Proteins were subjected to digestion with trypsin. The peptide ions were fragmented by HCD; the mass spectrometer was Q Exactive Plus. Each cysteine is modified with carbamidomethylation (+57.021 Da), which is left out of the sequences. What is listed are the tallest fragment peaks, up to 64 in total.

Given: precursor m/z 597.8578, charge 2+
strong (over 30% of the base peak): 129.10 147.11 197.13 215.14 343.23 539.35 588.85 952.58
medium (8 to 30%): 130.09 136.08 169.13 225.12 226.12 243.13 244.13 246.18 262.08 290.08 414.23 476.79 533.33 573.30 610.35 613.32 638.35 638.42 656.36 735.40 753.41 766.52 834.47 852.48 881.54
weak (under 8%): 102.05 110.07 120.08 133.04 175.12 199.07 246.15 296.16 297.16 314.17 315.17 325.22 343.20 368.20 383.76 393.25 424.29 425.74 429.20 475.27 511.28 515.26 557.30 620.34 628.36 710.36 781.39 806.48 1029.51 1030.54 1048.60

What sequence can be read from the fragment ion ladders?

The precursor appears at m/z 597.8578 with charge 2+; its neutral mass is 1193.701 Da.

y series, C-terminal residue first, counted from water plus a proton (19.018):
y1 147.11: +128.09 = K
y2 246.18: +99.07 = V
y3 343.23: +97.05 = P
y5 539.35: +196.12 = a gap that may be P + V (this step gives no order)
y6 638.42: +99.07 = V
y7 766.52: +128.10 = K
y8 881.54: +115.02 = D
y9 952.58: +71.04 = A
Delta mass, final y ion to intact peptide (MH+): 242.13 = a gap that may be E + L/I, or K + N (this step gives no order)

b series, N-terminal end first, starting from the mass of a proton (1.007):
b2 243.13: +242.12 = a gap that may be E + L/I, or K + N (this step gives no order)
b3 314.17: +71.04 = A
b4 429.20: +115.03 = D
b5 557.30: +128.10 = K
b6 656.36: +99.06 = V
b7 753.41: +97.05 = P
b8 852.48: +99.07 = V
b10 1048.60: +196.12 = a gap that may be P + V (this step gives no order)
MH+ - H2O - last b ion: 128.10 = K

That gives [242.12]ADKVPVPVK; these steps do not settle the rest.

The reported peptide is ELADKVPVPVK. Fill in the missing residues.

242.12: EL, 242.127 by calculation
The whole peptide comes to 1193.702 Da, against 1193.701 measured.

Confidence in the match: very high, 99%
Explained peaks: a1 102.05; y1-H2O 129.10; y1-NH3 130.09; y1 147.11; int VP-CO 169.13; int VP 197.13; a2 215.14; b2-H2O 225.12; b2 243.13; int DK 244.13; y2 246.18; b3-H2O 296.16; b3 314.17; int ADK 315.17; y3-H2O 325.22; int DKV 343.20; y3 343.23; b7-H2O 2+ 368.20; y7 2+ 383.76; int VPVP 393.25; int ADKV 414.23; y4-H2O 424.29; b4 429.20; b9 2+ 475.27; y9 2+ 476.79; y10 2+ 533.33; y5 539.35; b5 557.30; precursor-H2O 2+ 588.85; a6 628.36; b6-H2O 638.35; y6 638.42; b6 656.36; b7-H2O 735.40; b7 753.41; y7 766.52; b8-H2O 834.47; b8 852.48; y8 881.54; y9 952.58; b10 1048.60